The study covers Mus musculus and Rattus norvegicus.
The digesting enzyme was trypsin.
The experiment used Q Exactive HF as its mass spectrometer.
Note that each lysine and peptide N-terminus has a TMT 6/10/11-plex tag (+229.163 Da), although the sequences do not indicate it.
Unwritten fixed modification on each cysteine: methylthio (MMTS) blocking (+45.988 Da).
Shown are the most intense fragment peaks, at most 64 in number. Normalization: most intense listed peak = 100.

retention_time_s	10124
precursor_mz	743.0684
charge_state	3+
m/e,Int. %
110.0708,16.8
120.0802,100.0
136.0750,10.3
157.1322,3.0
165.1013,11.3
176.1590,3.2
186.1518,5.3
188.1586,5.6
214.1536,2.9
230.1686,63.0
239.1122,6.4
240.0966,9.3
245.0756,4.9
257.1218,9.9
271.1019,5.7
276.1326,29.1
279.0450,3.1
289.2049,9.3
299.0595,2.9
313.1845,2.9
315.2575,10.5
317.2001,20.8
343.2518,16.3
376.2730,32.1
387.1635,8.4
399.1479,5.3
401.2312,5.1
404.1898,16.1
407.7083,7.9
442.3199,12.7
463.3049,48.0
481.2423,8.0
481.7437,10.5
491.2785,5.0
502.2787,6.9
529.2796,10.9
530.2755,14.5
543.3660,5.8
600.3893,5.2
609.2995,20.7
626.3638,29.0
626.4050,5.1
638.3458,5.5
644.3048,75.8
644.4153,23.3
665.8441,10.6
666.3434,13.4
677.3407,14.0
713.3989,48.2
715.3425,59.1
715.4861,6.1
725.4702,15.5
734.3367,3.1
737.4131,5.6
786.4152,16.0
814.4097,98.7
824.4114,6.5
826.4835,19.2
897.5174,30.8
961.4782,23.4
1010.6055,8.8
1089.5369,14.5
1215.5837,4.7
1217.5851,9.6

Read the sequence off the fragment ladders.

The 3+ precursor at m/z 743.0684 corresponds to a neutral mass of 2226.183 Da.

y ladder from the C-terminus, baseline water + proton = 19.018:
y1 376.2730: +357.2552 = K(+229.16)
y2 463.3049: +87.0319 = S
y3 626.3638: +163.0589 = Y
y4 713.3989: +87.0351 = S
y5 826.4835: +113.0846 = L/I
y6 897.5174: +71.0339 = A
y7 1010.6055: +113.0881 = L/I
From: last y ion; to: whole peptide (MH+); difference: 1216.59 = an unread stretch

b series, N-terminal end first, starting from the mass of a proton (1.007):
b1 317.2001: +316.1928 = S with the terminal +229.16
b3 529.2796: +212.0795 = a gap consistent with D + P
b4 644.3048: +115.0252 = D
b5 715.3425: +71.0377 = A
b6 814.4097: +99.0672 = V
b7 961.4782: +147.0685 = F
b8 1089.5369: +128.0587 = Q
b9 1217.5851: +128.0482 = Q

Partial sequence: S<212.0795>DAVFQQLALSYSK. Read L as L or I.

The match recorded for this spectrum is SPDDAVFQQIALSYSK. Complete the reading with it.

212.0795 Da is PD, whose residues add up to 212.080.
The peptide's calculated mass is 2226.194 Da.

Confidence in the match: 99%
Matched peaks: [(376.2730, "y(1)"), (463.3049, "y(2)"), (626.3638, "y(3)"), (713.3989, "y(4)"), (826.4835, "y(5)"), (897.5174, "y(6)"), (1010.6055, "y(7)"), (317.2001, "b(1)"), (529.2796, "b(3)"), (644.3048, "b(4)"), (715.3425, "b(5)"), (814.4097, "b(6)"), (961.4782, "b(7)"), (1089.5369, "b(8)"), (1217.5851, "b(9)"), (289.2049, "a(1)"), (786.4152, "a(6)"), (257.1218, "internal QQ"), (276.1326, "internal FQ"), (313.1845, "internal QIA"), (399.1479, "internal PDDA"), (404.1898, "internal FQQ"), (120.0802, "immonium F"), (136.0750, "immonium Y"), (230.1686, "tag ion")]